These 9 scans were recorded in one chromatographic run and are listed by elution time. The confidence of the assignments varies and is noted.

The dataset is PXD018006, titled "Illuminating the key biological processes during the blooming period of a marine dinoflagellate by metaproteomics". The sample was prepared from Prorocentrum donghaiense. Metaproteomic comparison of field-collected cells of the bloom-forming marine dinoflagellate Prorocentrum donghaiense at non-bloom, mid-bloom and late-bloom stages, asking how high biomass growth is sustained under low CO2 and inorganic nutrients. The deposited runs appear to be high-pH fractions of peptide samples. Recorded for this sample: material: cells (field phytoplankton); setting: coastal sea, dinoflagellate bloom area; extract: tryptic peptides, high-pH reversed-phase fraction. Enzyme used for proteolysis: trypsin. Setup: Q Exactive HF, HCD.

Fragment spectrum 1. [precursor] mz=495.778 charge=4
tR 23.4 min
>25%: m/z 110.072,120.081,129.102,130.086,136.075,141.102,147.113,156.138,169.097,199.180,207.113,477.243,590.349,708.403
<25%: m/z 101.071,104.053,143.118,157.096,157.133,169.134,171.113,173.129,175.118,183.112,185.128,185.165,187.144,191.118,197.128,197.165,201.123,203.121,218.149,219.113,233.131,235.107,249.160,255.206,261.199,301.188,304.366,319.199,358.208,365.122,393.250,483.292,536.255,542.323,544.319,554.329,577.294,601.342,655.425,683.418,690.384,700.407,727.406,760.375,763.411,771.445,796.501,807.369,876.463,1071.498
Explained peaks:
m/z 147.113: y1
m/z 218.149: y2
m/z 319.199: y3
m/z 590.349: y6
m/z 727.406: y7
m/z 1071.498: y11
m/z 536.255: y11^2
m/z 683.418: b6
m/z 796.501: b7
m/z 129.102: y1-H2O
m/z 130.086: y1-NH3
m/z 201.123: y2-NH3
m/z 301.188: y3-H2O
m/z 655.425: a6
m/z 110.072: H immonium
Top candidate: RKPSTILIGDGN(deam)HSLATAK [90%]
Theoretical neutral mass: 1979.0800 Da; Order not shown by the fragments: R1-I6, G9-N12, S14-A16

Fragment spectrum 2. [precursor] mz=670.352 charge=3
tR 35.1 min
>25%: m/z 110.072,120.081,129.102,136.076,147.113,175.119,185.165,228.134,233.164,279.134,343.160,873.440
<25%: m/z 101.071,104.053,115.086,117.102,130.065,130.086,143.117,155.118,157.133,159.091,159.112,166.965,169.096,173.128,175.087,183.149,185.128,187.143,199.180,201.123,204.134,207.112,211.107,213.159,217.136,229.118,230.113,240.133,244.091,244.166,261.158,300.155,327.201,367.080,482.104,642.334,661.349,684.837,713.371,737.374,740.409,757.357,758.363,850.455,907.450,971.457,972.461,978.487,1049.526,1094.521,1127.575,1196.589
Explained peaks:
m/z 175.119: y1
m/z 642.334: y6
m/z 713.371: y7
m/z 907.450: y9
m/z 978.487: y10
m/z 1049.526: y11
m/z 1196.589: y12
m/z 684.837: y14^2
m/z 228.134: b2
m/z 343.160: b3
m/z 211.107: b2-NH3
m/z 230.113: internal AAS
m/z 300.155: internal DLA
m/z 101.071: Q immonium
m/z 110.072: H immonium
m/z 120.081: F immonium
Top candidate: VQDLALTAFAAGHAASAHTR as its M+1 isotope [99%]
Theoretical neutral mass: 2007.0286 Da; Order not shown by the fragments: V1-Q2, L4-L6, T7-A8, G12-H13, A15-T19

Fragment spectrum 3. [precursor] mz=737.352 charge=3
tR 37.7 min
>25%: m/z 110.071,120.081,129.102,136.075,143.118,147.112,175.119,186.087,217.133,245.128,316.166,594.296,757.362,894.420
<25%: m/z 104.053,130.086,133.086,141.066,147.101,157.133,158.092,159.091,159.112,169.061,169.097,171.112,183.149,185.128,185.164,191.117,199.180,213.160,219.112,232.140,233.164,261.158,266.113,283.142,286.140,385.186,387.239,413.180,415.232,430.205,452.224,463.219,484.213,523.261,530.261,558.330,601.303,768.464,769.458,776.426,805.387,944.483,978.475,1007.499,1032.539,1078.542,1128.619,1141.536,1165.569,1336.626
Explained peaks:
m/z 175.119: y1
m/z 232.140: y2
m/z 452.224: y4
m/z 523.261: y5
m/z 594.296: y6
m/z 757.362: y7
m/z 894.420: y8
m/z 1007.499: y9
m/z 1078.542: y10
m/z 1165.569: y11
m/z 1336.626: y13
m/z 186.087: b2
m/z 283.142: b3
m/z 430.205: b4
m/z 169.061: b2-NH3
m/z 266.113: b3-NH3
m/z 413.180: b4-NH3
m/z 484.213: b5-NH3
m/z 158.092: a2
m/z 143.118: internal AV-CO
m/z 157.133: internal AL-CO
m/z 171.112: internal AV
m/z 185.128: internal AL
m/z 191.117: internal FA-CO
m/z 217.133: internal PF-CO
m/z 219.112: internal FA
m/z 245.128: internal PF
m/z 286.140: internal AVD
m/z 316.166: internal PFA
m/z 415.232: internal PFAV
m/z 530.261: internal PFAVD
m/z 110.071: H immonium
m/z 120.081: F immonium
m/z 136.075: Y immonium
Top candidate: ANPFAVDASGNSALHYAAGYGR as its M+1 isotope [98%]
Theoretical neutral mass: 2208.0348 Da; Order not shown by the fragments: A1-N2, A5-S9, G10-N11, G19-Y20

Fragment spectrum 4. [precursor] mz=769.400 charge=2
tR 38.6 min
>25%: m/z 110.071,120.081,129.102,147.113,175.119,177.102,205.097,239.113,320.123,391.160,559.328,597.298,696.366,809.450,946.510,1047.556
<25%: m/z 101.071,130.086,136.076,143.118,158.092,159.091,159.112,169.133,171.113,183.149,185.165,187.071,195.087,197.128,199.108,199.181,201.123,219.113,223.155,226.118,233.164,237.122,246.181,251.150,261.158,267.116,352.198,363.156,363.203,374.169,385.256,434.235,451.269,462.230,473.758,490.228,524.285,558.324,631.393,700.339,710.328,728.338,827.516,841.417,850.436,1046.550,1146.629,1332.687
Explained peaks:
m/z 175.119: y1
m/z 434.235: y4
m/z 597.298: y5
m/z 696.366: y6
m/z 809.450: y7
m/z 946.510: y8
m/z 473.758: y8^2
m/z 1047.556: y9
m/z 524.285: y9^2
m/z 1146.629: y10
m/z 1332.687: y12
m/z 205.097: b2
m/z 320.123: b3
m/z 391.160: b4
m/z 490.228: b5
m/z 728.338: b7
m/z 841.417: b8
m/z 158.092: y1-NH3
m/z 710.328: b7-H2O
m/z 177.102: a2
m/z 700.339: a7
m/z 143.118: internal AV-CO
m/z 171.113: internal AV
m/z 187.071: internal DA
m/z 201.123: internal VT
m/z 223.155: internal HI-CO
m/z 239.113: internal TH
m/z 251.150: internal HI
m/z 352.198: internal THI
m/z 110.071: H immonium
m/z 120.081: F immonium
m/z 136.076: Y immonium
Top candidate: GFDAVTHIVYASTR as its M+1 isotope [99%]
Theoretical neutral mass: 1535.7732 Da; Order not shown by the fragments: G1-F2, A11-T13

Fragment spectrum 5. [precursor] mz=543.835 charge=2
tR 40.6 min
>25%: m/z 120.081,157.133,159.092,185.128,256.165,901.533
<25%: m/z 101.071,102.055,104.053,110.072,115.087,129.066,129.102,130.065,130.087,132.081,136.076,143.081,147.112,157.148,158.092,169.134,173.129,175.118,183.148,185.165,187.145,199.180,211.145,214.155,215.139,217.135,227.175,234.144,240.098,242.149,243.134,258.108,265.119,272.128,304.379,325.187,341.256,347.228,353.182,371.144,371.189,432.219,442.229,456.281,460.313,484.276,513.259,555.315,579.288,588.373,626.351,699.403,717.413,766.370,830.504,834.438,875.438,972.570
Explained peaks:
m/z 147.112: y1
m/z 234.144: y2
m/z 347.228: y3
m/z 460.313: y4
m/z 588.373: y5
m/z 717.413: y6
m/z 830.504: y7
m/z 901.533: y8
m/z 972.570: y9
m/z 185.128: b2
m/z 256.165: b3
m/z 626.351: b6
m/z 129.102: y1-H2O
m/z 130.087: y1-NH3
m/z 699.403: y6-H2O
m/z 157.133: a2
m/z 115.087: internal AA-CO
m/z 143.081: internal AA
m/z 199.180: internal IL-CO
m/z 214.155: internal QI-CO
m/z 215.139: internal IE-CO
m/z 227.175: internal IL
m/z 240.098: internal EQ-H2O
m/z 242.149: internal QI
m/z 243.134: internal IE
m/z 258.108: internal EQ
m/z 353.182: internal IEQ-H2O
m/z 371.189: internal IEQ
m/z 442.229: internal AIEQ
m/z 484.276: internal IEQI
m/z 101.071: Q immonium
m/z 102.055: E immonium
Top candidate: LAAIEQILSK as its M+1 isotope [99%]
Theoretical neutral mass: 1084.6492 Da; Order not shown by the fragments: none

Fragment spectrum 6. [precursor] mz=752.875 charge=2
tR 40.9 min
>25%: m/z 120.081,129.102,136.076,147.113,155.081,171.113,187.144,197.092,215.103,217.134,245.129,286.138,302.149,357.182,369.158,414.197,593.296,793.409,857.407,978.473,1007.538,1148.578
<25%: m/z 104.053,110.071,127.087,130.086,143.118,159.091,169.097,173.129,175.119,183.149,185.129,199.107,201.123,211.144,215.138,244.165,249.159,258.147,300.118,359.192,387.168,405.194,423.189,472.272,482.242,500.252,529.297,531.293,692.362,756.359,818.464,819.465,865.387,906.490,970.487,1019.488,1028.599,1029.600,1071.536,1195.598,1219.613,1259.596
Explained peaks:
m/z 147.113: y1
m/z 423.189: y3
m/z 593.296: y5
m/z 756.359: y6
m/z 857.407: y7
m/z 970.487: y8
m/z 1071.536: y9
m/z 1259.596: y11
m/z 245.129: b2
m/z 302.149: b3
m/z 129.102: y1-H2O
m/z 130.086: y1-NH3
m/z 258.147: y2-H2O
m/z 359.192: y3-CH4SO
m/z 472.272: y4-CH4SO
m/z 529.297: y5-CH4SO
m/z 692.362: y6-CH4SO
m/z 793.409: y7-CH4SO
m/z 906.490: y8-CH4SO
m/z 1007.538: y9-CH4SO
m/z 1195.598: y11-CH4SO
m/z 217.134: a2
m/z 387.168: internal PGMT
m/z 500.252: internal PGMTI
m/z 104.053: M immonium
m/z 120.081: F immonium
m/z 136.076: Y immonium
Top candidate: FPGMTITYGLM(ox)EK as its M+1 isotope [90%]
Theoretical neutral mass: 1502.7149 Da; Order not shown by the fragments: F1-P2, G9-L10, M11-E12

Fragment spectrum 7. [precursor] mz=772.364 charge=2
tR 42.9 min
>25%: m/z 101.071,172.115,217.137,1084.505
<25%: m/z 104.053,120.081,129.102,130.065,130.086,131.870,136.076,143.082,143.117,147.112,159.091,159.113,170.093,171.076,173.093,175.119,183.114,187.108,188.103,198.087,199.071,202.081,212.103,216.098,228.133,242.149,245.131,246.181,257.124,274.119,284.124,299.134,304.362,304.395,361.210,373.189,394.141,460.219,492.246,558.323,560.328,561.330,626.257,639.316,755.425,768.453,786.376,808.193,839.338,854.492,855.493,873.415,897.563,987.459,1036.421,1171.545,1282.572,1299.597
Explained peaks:
m/z 147.112: y1
m/z 246.181: y2
m/z 361.210: y3
m/z 492.246: y4
m/z 639.316: y5
m/z 786.376: y6
m/z 873.415: y7
m/z 987.459: y8
m/z 1084.505: y9
m/z 1171.545: y10
m/z 1299.597: y11
m/z 245.131: b2
m/z 373.189: b3
m/z 460.219: b4
m/z 129.102: y1-H2O
m/z 130.086: y1-NH3
m/z 1282.572: y11-NH3
m/z 217.137: a2
m/z 188.103: internal QS-CO
m/z 198.087: internal QS-H2O
m/z 202.081: internal NS
m/z 212.103: internal PN
m/z 216.098: internal QS
m/z 242.149: internal IQ
m/z 299.134: internal SPN
m/z 394.141: internal FMD
m/z 101.071: Q immonium
m/z 104.053: M immonium
m/z 120.081: F immonium
Top candidate: MIQSPNSFFMDVK [75%]

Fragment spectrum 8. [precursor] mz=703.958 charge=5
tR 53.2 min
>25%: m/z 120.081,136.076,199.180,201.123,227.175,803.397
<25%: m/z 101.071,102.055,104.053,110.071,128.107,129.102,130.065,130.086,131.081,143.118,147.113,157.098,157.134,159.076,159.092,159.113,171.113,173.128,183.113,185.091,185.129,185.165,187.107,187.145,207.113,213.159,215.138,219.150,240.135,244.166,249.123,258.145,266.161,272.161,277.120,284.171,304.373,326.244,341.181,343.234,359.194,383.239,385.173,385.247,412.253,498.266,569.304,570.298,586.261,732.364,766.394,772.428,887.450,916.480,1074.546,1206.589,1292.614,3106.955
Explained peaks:
m/z 147.113: y1
m/z 284.171: y2
m/z 383.239: y3
m/z 498.266: y4
m/z 569.304: y5
m/z 732.364: y6
m/z 803.397: y7
m/z 916.480: y8
m/z 1074.546: y10
m/z 1292.614: y12
m/z 227.175: b2
m/z 129.102: y1-H2O
m/z 130.086: y1-NH3
m/z 266.161: y2-H2O
m/z 199.180: a2
m/z 131.081: internal TG-CO
m/z 143.118: internal GI-CO
m/z 157.098: internal AP(ox)-CO
m/z 157.134: internal IA-CO
m/z 159.076: internal TG
m/z 171.113: internal GI
m/z 185.091: internal AP(ox)
m/z 185.129: internal IA
m/z 187.145: internal IT-CO
m/z 215.138: internal IT
m/z 272.161: internal ITG
m/z 101.071: Q immonium
m/z 102.055: E immonium
m/z 104.053: M immonium
m/z 110.071: H immonium
m/z 120.081: F immonium
m/z 136.076: Y immonium
m/z 159.092: W immonium
Top candidate: LLITGIAP(ox)GTDWQELKDHFASMGTIAYADVHK as its M+1 isotope [60%] or LLITGIAPGTDW(ox)QELKDHFASMGTIAYADVHK as its M+1 isotope [10%] or LLITGIAPGTDWQELKDHFASM(ox)GTIAYADVHK as its M+1 isotope [10%] or LLITGIAPGTDWQELKDH(ox)FASMGTIAYADVHK as its M+1 isotope [5%]
Positional isomers that this scan does not fully resolve.

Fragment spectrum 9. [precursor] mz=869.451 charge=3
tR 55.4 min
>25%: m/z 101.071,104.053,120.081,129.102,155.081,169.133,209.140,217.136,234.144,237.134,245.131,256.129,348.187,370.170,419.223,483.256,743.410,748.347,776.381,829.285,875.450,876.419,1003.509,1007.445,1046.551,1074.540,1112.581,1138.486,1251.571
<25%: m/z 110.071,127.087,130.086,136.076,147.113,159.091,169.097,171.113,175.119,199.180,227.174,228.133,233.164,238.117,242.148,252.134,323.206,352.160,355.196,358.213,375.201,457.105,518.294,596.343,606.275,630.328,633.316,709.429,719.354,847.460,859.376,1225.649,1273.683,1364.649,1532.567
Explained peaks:
m/z 147.113: y1
m/z 234.144: y2
m/z 348.187: y3
m/z 419.223: y4
m/z 518.294: y5
m/z 633.316: y6
m/z 748.347: y7
m/z 1007.445: y9
m/z 1138.486: y10
m/z 1251.571: y11
m/z 1364.649: y12
m/z 245.131: b2
m/z 358.213: b3
m/z 630.328: b6
m/z 743.410: b7
m/z 129.102: y1-H2O
m/z 130.086: y1-NH3
m/z 859.376: y8-NH3
m/z 217.136: a2
m/z 355.196: internal GIP(ox)A
m/z 101.071: Q immonium
m/z 104.053: M immonium
Top candidate: LMLQSGIP(ox)ASNIILMMQDDVANSK as its M+1 isotope [90%]
Theoretical neutral mass: 2604.2961 Da; Order not shown by the fragments: L1-M2, Q4-G6, P8-I12, M16-Q17